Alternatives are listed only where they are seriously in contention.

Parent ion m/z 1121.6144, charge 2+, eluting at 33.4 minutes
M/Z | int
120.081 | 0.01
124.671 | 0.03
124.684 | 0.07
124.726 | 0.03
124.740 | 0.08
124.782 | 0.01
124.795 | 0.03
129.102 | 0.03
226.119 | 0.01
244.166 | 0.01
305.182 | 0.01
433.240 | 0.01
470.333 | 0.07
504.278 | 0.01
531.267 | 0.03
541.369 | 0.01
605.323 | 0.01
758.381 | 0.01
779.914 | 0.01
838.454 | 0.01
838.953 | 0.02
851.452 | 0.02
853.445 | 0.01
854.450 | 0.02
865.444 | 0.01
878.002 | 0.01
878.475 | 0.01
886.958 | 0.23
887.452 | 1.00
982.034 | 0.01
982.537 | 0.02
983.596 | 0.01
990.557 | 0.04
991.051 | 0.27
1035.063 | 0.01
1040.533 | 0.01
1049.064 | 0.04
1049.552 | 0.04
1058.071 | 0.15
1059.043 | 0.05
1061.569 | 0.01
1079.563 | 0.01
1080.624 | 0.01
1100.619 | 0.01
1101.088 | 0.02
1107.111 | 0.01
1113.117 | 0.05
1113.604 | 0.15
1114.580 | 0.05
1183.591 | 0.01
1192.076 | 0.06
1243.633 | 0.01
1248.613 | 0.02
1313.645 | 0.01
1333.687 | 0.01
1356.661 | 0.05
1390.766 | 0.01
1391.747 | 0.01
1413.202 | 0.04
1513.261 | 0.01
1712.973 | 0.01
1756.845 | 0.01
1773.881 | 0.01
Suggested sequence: SWTRPLASAGRPVFMDPLIK (confidence 60%)
Peak labels: 886.958 = b16^2 | 470.333 = y4 | 1113.117 = precursor-NH3^2 | 531.267 = b4 | 129.102 = y1-H2O | 120.081 = F immonium

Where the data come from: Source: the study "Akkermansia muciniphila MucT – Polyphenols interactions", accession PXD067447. The sample is from Akkermansia muciniphila ATCC BAA-835. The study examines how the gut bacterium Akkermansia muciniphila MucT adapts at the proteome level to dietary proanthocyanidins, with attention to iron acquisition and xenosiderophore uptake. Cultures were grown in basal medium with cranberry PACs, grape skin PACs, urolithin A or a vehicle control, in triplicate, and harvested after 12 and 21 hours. Conditions of this sample: strain: MucT (ATCC BAA-835); material: cells; medium: basal medium; treatment: vehicle control; time: 21 h. Digestion of the proteins employed trypsin. The fragmentation method was HCD, and the measurements were made on Orbitrap Exploris 480.